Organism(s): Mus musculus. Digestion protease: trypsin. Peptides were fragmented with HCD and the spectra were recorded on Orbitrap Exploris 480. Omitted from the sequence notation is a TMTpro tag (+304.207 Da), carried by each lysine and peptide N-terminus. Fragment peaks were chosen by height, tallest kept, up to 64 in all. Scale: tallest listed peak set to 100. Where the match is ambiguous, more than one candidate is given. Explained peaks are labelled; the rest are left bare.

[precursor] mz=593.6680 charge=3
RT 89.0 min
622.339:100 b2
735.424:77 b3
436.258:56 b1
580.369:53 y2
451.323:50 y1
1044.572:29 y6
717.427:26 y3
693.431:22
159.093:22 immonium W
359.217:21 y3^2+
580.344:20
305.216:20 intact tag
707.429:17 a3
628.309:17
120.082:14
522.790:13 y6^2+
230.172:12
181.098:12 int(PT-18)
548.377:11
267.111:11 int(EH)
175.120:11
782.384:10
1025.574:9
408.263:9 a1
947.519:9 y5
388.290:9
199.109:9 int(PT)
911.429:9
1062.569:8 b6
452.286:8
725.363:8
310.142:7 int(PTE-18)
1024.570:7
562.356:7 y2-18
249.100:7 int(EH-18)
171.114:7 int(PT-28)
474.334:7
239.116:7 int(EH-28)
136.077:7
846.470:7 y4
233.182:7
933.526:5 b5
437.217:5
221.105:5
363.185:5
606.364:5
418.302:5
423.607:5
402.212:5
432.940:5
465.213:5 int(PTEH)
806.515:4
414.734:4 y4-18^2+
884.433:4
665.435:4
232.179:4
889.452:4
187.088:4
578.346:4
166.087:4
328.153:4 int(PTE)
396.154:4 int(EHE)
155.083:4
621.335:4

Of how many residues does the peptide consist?
It has 9 residues.

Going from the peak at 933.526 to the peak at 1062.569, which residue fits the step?
The spacing comes out at 129.043. That corresponds to glutamate (E), residue mass 129.043.

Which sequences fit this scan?
MWIPTEHEK - 99%

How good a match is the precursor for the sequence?
Theory gives m/z 593.6634; the error is then +7.8 ppm.

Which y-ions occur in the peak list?
y1, y2, y3, y4, y5 and y6.